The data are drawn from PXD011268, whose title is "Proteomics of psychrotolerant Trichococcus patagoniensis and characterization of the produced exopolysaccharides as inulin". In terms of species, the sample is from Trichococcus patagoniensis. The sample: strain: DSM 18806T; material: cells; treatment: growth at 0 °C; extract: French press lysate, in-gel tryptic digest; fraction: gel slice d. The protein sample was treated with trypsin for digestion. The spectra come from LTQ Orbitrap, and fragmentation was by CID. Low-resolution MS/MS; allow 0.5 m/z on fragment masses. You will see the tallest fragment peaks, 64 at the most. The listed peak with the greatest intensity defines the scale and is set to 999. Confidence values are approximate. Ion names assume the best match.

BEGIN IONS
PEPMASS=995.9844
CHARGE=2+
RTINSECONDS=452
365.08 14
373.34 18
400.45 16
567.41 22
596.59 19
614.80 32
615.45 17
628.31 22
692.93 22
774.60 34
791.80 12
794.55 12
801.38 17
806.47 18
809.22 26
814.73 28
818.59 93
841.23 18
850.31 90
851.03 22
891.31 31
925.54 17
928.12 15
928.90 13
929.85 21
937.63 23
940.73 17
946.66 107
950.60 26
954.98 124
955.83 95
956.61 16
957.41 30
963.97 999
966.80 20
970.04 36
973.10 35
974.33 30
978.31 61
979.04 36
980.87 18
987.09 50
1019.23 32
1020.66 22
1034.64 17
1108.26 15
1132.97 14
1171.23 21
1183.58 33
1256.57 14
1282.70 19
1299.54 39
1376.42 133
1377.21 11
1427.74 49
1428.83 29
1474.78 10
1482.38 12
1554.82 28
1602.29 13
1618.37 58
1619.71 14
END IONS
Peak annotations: 891.31: y8, 1019.23: y9, 1376.42: y12, 814.73: y14^2, 850.31: y15^2, 1171.23: b10, 1299.54: b11, 1618.37: b14, 954.98: b8-NH3, 955.83: b8-NH3 isotope
Best candidate: YKAHDENNQAKM[+15.9949]GDVVR
Chance of being right: 99%
Runners-up: nothing close
PTMs: oxidation on M12
Theoretical neutral mass: 1989.9327 Da
Precursor error: +10.8 ppm
Bonds covered: 8 of 16
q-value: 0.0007
From protein: Small ribosomal subunit protein uS17 (rpsQ, A0A2T5IP95)
Protein positions: 47-63
Precursor neutral mass: 1989.954 Da